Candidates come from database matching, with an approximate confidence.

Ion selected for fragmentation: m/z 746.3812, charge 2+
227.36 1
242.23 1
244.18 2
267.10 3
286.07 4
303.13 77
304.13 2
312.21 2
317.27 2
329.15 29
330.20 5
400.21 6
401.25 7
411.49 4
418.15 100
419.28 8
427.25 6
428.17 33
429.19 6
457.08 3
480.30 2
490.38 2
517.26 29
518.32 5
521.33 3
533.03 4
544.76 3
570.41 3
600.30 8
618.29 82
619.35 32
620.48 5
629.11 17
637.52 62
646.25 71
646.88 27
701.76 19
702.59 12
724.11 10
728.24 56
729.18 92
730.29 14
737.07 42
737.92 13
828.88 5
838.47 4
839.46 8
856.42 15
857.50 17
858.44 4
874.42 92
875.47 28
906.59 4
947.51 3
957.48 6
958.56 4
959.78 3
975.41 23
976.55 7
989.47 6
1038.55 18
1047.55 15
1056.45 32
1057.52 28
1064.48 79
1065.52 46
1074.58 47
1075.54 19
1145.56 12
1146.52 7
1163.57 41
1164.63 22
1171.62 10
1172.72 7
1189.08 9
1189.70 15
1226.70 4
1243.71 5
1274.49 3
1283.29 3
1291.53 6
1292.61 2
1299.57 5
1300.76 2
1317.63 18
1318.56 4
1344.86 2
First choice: SLQVW(kyn)QQTVDQR
Estimated confidence: highly likely
Other contenders: none
Modified residues: oxidation to kynurenine on W5
Elemental formula: C63H102N20O22
Calculated mass: 1490.7478 Da
Intensity explained: 65%
Bonds covered: 8 of 11
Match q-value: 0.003
Protein's organism: Homo sapiens
Assignments: y2 303.13 | y3 418.15 | y4 517.26 | y7 874.42 | y8 1064.48 | y9 1163.57 | y10 1291.53 | y10++ 646.25 | b3 329.15 | b4 428.17 | b8 975.41 | b9 1074.58 | b10 1189.70 | b11 1317.63 | y2-NH3 286.07 | y8-NH3 1047.55 | y9-H2O 1145.56 | y10-NH3 1274.49 | b3-NH3 312.21 | b8-H2O 957.48 | b9-H2O 1056.45 | b10-H2O 1171.62 | b11-H2O 1299.57 | a8 947.51 | y5 or b5 618.29 | b7-H2O or y7-H2O 856.42 | parent-H2O++ 737.07 | y3 M+1 419.28 | b4 M+1 429.19 | y4 M+1 518.32 | y7 M+1 875.47 | b8 M+1 976.55 | y8 M+1 1065.52 | b9 M+1 1075.54 | y9 M+1 1164.63 | b10-H2O M+1 1172.72 | y10 M+1 1292.61 | b11-H2O M+1 1300.76 | b11 M+1 1318.56

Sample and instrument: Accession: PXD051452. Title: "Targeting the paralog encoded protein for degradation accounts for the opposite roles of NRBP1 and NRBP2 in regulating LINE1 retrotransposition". The sample is from Homo sapiens. The sample: strain: MCF-7; material: cells; extract: immunoprecipitate, in-gel trypsin digest. Peptides were generated by digestion with trypsin. Expect fragment mass errors of up to 0.5 m/z.